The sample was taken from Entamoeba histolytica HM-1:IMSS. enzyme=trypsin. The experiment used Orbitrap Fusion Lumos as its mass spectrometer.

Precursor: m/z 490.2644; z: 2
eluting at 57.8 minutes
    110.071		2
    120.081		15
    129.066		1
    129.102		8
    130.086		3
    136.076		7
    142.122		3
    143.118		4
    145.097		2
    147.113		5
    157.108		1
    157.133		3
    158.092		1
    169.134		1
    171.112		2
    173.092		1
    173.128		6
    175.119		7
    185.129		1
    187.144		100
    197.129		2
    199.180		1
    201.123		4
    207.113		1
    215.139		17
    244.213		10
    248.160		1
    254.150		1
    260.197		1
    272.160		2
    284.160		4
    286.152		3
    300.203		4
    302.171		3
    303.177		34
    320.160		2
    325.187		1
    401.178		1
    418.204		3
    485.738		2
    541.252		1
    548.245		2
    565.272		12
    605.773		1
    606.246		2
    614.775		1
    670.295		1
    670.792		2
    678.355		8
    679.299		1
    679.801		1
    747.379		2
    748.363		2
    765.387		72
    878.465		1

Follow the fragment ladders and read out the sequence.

Precursor (2+) at m/z 490.2644: neutral mass 978.514 Da.

y series read C-terminus first; origin at water plus a proton (19.018):
y1 175.119: +156.101 = R
y2 303.177: +128.058 = Q
y3 418.204: +115.027 = D
y4 565.272: +147.068 = F
y5 678.355: +113.083 = L/I
y6 765.387: +87.032 = S
y7 878.465: +113.078 = L/I
Subtract the last y ion from the whole peptide (MH+): 101.06 = T

The b ions, taken from the N-terminus, build up from a proton (1.007):
b2 215.139: +214.132 = perhaps L/I + T (order unknown)
b3 302.171: +87.032 = S

The spectrum is assigned to TISLFDQR, calculated mass 978.513 Da. These steps cannot tell L from I.

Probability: 0.99
Fragment annotation:
120.081  imm. F
157.108  y1-H2O+
158.092  y1-NH3+
173.128  IS-CO internal
175.119  y1+
187.144  a2+
197.129  b2-H2O+
201.123  IS internal
215.139  b2+
284.160  b3-H2O+
286.152  y2-NH3+
302.171  b3+
303.177  y2+
401.178  y3-NH3+
418.204  y3+
548.245  y4-NH3+
565.272  y4+
678.355  y5+
747.379  y6-H2O+
748.363  y6-NH3+
765.387  y6+
878.465  y7+